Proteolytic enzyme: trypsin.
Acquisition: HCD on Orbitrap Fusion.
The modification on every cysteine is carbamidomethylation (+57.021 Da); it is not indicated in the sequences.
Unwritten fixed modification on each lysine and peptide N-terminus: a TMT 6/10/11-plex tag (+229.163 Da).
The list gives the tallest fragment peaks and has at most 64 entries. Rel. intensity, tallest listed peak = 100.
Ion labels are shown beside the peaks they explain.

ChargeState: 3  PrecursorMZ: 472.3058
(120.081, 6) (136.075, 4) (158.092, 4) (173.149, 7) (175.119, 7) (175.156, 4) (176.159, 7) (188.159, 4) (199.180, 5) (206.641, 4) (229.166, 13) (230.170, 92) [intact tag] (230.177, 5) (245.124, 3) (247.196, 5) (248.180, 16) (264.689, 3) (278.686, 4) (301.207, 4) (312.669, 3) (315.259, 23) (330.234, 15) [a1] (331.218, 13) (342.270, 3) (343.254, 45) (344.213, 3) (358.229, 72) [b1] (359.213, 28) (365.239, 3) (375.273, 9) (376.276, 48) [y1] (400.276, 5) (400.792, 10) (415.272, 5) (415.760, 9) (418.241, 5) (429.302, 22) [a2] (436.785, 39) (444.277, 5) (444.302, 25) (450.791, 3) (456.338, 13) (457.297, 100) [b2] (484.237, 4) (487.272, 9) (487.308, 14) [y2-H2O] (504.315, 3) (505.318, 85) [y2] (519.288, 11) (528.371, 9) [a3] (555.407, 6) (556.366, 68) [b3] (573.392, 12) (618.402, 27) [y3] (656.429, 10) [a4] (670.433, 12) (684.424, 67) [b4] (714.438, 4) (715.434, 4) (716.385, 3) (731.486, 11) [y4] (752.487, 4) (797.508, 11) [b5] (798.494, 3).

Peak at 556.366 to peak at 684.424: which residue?
The observed gap, 128.058, agrees with the residue mass of glutamine (Q), 128.059.

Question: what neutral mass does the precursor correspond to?
Using (m/z − 1.00728) × 3, the mass is 1413.896 Da.

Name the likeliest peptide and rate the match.
  QVVQLIEK [firm]

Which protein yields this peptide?
Mast/stem cell growth factor receptor (Kit, Q63116), residues 920 to 927.

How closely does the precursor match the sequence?
By calculation the m/z is 472.3060, which means an error of -0.4 ppm.